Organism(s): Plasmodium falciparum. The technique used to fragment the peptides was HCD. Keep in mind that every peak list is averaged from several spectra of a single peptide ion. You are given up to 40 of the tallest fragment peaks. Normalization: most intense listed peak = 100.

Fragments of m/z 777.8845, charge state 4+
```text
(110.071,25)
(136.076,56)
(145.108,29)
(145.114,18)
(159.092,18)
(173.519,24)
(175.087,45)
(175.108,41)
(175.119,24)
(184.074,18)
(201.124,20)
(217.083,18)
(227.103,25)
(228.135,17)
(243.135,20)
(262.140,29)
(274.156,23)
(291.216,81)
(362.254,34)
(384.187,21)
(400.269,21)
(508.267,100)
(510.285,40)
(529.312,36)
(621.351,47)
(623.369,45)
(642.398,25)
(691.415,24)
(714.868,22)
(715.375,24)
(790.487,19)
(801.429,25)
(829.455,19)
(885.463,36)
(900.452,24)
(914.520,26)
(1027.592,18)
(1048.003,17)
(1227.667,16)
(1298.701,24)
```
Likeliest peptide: (+144.10)-FAFIFDTGSANLW(+15.99)VPSAQC(+57.02)NTIGC(+57.02)K(+144.10)
How sure: 0.90
PTMs: an iTRAQ 4-plex tag on the N-terminus, oxidation on W13, carbamidomethylation on C19, carbamidomethylation on C24 and an iTRAQ 4-plex tag on K25
Molecular formula: C134[13C]6H210N34[15N]2O40S2
Theoretical neutral mass: 3107.5088 Da
Intensity explained: 35%
Species: Plasmodium falciparum
Residues whose order the peaks leave open: F1-F3, F5-D6, T7-T21, G23-C24
Matched peaks: 508.267 y3, 291.216 y1, 621.351 y4, 623.369 b4, 510.285 b3, 885.463 b6, 145.108 cleaved tag, 384.187 int. PSAQ, 159.092 imm(W)